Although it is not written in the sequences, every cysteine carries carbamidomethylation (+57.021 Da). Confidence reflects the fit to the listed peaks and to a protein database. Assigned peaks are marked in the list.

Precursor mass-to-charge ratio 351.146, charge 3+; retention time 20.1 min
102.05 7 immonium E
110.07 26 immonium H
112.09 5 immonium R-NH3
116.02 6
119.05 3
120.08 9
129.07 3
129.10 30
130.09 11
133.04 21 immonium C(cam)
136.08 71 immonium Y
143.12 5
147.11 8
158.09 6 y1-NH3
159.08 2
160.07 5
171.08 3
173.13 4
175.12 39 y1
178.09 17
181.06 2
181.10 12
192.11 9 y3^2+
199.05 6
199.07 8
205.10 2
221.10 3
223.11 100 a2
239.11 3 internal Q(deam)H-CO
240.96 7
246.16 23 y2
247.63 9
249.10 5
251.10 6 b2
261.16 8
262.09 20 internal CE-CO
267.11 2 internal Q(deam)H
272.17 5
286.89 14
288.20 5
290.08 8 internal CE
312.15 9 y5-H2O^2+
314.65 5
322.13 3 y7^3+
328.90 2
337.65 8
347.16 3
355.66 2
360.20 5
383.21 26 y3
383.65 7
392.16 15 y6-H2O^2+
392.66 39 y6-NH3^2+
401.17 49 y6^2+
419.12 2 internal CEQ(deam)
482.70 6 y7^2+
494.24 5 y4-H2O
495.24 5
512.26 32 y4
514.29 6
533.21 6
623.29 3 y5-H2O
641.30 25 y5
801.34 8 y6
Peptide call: SYCEQ(deam)HAR
Certainty: 0.99
Other contenders: -
PTMs: deamidation on Q5
Bonds covered: 7 of 7
Organism: Homo sapiens
Order not fixed by the main ion series: none

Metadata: The sample was obtained from Homo sapiens. Conditions of this sample: material: colorectal tissue, microdissected cells (FFPE); clinical group: normal mucosa. Method used for fragmentation: HCD.